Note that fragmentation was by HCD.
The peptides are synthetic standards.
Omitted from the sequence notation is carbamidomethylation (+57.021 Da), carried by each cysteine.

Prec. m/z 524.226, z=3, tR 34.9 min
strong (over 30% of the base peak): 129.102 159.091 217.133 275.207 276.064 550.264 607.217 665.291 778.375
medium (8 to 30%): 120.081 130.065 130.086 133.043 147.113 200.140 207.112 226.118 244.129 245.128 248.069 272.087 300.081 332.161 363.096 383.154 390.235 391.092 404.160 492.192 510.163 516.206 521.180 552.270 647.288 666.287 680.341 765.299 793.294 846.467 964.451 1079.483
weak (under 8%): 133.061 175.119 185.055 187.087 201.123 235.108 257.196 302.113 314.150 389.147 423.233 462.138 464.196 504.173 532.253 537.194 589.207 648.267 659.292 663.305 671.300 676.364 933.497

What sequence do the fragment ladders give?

Given a precursor m/z of 524.226 and a charge of 3+, the neutral mass equals 1569.656 Da.

y ladder, starting at 19.018 for water plus a proton, read from the C-terminus:
y1 147.113: +128.095 = K
y2 275.207: +128.094 = K
y3 390.235: +115.028 = D
y4 550.264: +160.029 = C(+57.02)
y5 665.291: +115.027 = D
y6 778.375: +113.084 = L/I
y7 964.451: +186.076 = W
y8 1079.483: +115.032 = D
Step from the final y ion to the whole peptide (MH+): 491.18 = an open gap

b series | from N-terminus | start H+ (1.007):
b2 245.128: +244.121 = tentatively F + P, or L/I + M, order unknown
b3 332.161: +87.033 = S
b4 492.192: +160.031 = C(+57.02)
b5 607.217: +115.025 = D
b6 793.294: +186.077 = W

Partial sequence: <gap 244.121>SCDWLDCDKK. Read L as L or I.

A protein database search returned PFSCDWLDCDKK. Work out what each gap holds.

244.121 = PF (calculated 244.121)
Its calculated mass is 1569.659 Da, and the precursor gives 1569.656.

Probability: 99%
Peak identities: 147.113: y1, 275.207: y2, 390.235: y3, 550.264: y4, 665.291: y5, 778.375: y6, 964.451: y7, 1079.483: y8, 245.128: b2, 332.161: b3, 492.192: b4, 607.217: b5, 793.294: b6, 129.102: y1-H2O, 130.086: y1-NH3, 257.196: y2-H2O, 532.253: y4-H2O, 647.288: y5-H2O, 648.267: y5-NH3, 314.150: b3-H2O, 589.207: b5-H2O, 217.133: a2, 464.196: a4, 765.299: a6, 207.112: int FS-CO, 235.108: int FS, 244.129: int DK, 248.069: int SC, 276.064: int CD, 302.113: int DW, 363.096: int SCD, 389.147: int LDC, 391.092: int DCD, 404.160: int CDK, 504.173: int LDCD, 510.163: int FSCD, 120.081: imm(F), 133.043: imm(C(cam)), 159.091: imm(W)